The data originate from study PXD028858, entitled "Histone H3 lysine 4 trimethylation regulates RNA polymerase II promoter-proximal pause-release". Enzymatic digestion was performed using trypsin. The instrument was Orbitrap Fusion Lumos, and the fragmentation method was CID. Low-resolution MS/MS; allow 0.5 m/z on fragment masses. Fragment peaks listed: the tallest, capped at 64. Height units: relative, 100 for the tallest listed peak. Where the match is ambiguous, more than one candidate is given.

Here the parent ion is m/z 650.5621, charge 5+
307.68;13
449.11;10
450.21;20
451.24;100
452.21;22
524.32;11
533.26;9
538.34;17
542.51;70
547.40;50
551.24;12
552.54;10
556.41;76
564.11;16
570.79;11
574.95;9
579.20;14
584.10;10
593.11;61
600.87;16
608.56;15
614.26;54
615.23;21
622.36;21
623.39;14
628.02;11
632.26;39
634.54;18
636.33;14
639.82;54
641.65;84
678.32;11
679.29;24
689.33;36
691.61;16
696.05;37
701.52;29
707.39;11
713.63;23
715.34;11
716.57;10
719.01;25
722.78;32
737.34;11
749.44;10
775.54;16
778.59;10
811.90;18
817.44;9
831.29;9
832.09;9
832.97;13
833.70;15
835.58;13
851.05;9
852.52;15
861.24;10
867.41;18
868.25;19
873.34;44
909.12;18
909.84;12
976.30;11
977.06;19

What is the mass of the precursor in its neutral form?
It comes to 3247.774 Da, via (m/z − 1.00728) × 5.

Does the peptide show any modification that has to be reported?
Reportable modification: yes; a TMTpro tag on K7 and a TMTpro tag on K24.

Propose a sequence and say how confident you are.
TFTVTEK(+304.21)PEVIDASELTPAVTTYK(+304.21)
Estimated confidence: 99%

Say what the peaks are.
b4 449.11, y1 451.24, y1 13C 452.21, y7(2+) 542.51, b7(2+) 556.41, y8(2+) 593.11, y2 614.26, y2 13C 615.23, b6 679.29, y3 715.34, b10(2+) 719.01, b11(2+) 775.54, b12(2+) 832.97

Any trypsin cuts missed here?
Missed sites: 0.

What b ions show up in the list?
b4, b6, b7, b10, b11 and b12.

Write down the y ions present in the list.
y1, y2, y3, y7 and y8.

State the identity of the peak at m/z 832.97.
The signal at m/z 832.97 is annotated b12(2+): the first 12 residues (TFTVTEKPEVID), charge 2+.